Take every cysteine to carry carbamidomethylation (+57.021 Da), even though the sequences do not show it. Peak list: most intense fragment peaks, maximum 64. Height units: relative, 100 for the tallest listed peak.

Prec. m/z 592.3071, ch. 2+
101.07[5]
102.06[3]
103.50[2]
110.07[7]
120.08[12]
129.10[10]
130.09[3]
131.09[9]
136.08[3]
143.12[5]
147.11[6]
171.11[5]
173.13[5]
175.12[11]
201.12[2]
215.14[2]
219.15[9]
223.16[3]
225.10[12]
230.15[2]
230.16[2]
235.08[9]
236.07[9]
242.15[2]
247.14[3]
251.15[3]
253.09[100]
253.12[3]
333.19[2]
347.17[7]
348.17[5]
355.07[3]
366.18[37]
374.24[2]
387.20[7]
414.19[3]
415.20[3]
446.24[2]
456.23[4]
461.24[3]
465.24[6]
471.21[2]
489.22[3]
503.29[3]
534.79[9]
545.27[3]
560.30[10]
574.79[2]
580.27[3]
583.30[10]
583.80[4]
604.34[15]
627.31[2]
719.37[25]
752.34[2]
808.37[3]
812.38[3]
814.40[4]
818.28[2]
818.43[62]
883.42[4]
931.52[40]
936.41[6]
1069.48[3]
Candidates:
#1 DHIVDTAVSAR 99%
Monoisotopic mass: 1182.5993 Da; Error: +0.3 ppm; Matched intensity: 68%; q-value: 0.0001; From protein: Uncharacterized protein (AXG93_3751s1080, A0A176W199); Order taken from the database: A7-V8, S9-A10
Peaks accounted for: 110.07 [immonium H]; 143.12 [int AV-CO]; 171.11 [int AV]; 175.12 [y1]; 223.16 [int HI-CO]; 225.10 [a2]; 235.08 [b2-H2O]; 251.15 [int HI]; 253.09 [b2]; 333.19 [y3]; 348.17 [b3-H2O]; 366.18 [b3]; 465.24 [b4]; 503.29 [y5]; 534.79 [y10++]; 580.27 [b5]; 583.30 [prec-H2O++]; 583.80 [prec-NH3++]; 604.34 [y6]; 719.37 [y7]; 818.43 [y8]; 931.52 [y9]

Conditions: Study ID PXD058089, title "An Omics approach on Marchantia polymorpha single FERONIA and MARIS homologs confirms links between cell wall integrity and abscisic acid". Species sampled: Marchantia polymorpha. Recorded for this sample: run type: fraction series; material: thallus with rhizoids; pooled conditions: Tak-1, Tak-2, Mpfer-1, Mpmri-1; extract: strong cation exchange fractionation; fraction: SCX fraction 7. The peptides result from digestion with trypsin. MS/MS on Q Exactive Plus, fragmentation by HCD.